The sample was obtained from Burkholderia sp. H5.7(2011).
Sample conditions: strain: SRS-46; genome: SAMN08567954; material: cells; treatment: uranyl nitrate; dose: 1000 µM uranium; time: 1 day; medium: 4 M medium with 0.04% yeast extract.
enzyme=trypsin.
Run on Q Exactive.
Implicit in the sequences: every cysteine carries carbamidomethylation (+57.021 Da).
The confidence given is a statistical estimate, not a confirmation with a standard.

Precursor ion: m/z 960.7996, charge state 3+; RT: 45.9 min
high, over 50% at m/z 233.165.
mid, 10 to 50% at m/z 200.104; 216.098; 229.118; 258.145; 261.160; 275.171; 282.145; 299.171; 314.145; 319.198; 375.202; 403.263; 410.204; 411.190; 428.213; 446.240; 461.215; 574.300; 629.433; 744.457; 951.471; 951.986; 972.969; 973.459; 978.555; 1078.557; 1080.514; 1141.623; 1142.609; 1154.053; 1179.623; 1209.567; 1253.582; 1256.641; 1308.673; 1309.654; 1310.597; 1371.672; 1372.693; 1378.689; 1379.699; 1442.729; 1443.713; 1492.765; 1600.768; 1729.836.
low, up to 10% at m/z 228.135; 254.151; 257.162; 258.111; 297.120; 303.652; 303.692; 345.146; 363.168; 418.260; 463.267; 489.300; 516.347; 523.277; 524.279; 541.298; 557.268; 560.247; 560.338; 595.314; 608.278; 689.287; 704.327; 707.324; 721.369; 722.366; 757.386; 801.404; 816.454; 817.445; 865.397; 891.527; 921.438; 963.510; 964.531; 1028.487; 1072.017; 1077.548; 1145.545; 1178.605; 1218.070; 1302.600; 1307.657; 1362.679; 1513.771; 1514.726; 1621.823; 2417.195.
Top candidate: FINAQFSQSQESAADDYSFDLLKQK (prob. 99%)
Modified residues: none
Precursor mass error: +5.4 ppm
Intensity explained: 54%
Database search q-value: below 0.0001
Precursor neutral mass: 2879.377 Da
Stretches of unproven order: F1-I2, S7-Q8, S9-Q10, Q24-K25
Assignments: internal SQ 216.10; internal IN 228.14; internal DL 229.12; a(2) 233.17; y(2)-H2O 257.16; y(2)-NH3 258.15; b(2) 261.16; y(2) 275.17; internal NAQ 314.15; internal QFS 363.17; b(3) 375.20; y(3) 403.26; b(4) 446.24; internal NAQF 461.22; y(4) 516.35; b(5)-NH3 557.27; b(5) 574.30; y(5) 629.43; b(6)-NH3 704.33; b(6) 721.37; y(6) 744.46; y(13)^2 757.39; y(7) 891.53; y(17)^2 972.97; y(8) 978.56; y(18)-NH3^2 1028.49; y(19)^2 1080.51; y(9) 1141.62; y(20)-NH3^2 1145.55; y(20)^2 1154.05; y(21)-NH3^2 1209.57; y(21)^2 1218.07; y(22)^2 1253.58; y(10) 1256.64; y(23)^2 1310.60; y(11) 1371.67; y(12) 1442.73; y(13) 1513.77; y(14) 1600.77; y(15) 1729.84
Probably mixed in: QAVEIAETNFNAAAAVATK (2+, m/z 960.00): b(2) 200.10; b(3) 299.17; y(3) 319.20; b(4) 428.21; y(5) 489.30; b(5) 541.30; y(6) 560.34; y(9) 816.45; y(13) 1307.66; y(14) 1378.69